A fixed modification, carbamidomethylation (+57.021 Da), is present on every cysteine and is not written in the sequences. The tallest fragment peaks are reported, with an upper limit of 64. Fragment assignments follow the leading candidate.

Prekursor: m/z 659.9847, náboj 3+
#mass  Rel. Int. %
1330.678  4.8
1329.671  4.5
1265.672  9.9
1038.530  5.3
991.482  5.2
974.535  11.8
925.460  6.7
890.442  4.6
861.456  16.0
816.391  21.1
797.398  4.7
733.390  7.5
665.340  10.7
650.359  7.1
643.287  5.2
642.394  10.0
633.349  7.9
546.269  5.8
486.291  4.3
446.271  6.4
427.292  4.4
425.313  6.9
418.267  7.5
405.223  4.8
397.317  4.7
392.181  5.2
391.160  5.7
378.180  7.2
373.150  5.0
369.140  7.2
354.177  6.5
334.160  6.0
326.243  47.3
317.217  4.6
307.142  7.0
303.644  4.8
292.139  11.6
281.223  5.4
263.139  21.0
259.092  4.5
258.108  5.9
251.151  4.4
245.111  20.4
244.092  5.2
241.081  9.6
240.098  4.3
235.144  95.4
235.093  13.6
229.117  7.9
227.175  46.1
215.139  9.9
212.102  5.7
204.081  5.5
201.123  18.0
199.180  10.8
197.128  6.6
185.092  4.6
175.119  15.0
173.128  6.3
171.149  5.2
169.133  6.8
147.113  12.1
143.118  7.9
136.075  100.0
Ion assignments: 175.12 [y1 +R], 446.27 [y4 +ASI], 650.36 [y6 +GF], 797.40 [y7 +M[Oxidation]], 925.46 [y8 +Q], 1038.53 [y9 +L], 1329.67 [y12 +PGH], 665.34 [y12^2], 263.14 [b2 +YV], 392.18 [b3 +E], 861.46 [y8-64], 974.54 [y9-64], 1265.67 [y12-64], 235.14 [a2], 292.14 [int. PGH], 405.22 [int. PGHL], 136.08 [Y immonium], 1330.68 [y12 iso1]
Putative peptide: YVEEQPGHLQM[Oxidation]GFASIR - 99%
Modified residues: oxidation on M11
Monoisotopic mass: 1976.9414 Da
Bonds covered: 9 of 16
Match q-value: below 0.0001
Protein match: MICOS complex subunit MIC27 (APOOL, Q6UXV4)

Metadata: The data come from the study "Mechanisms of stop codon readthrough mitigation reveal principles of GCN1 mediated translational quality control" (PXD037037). Organisms in this study: Caenorhabditis elegans and Homo sapiens. The sample was digested using trypsin. The fragmentation method was HCD, and the measurements were made on Q Exactive HF.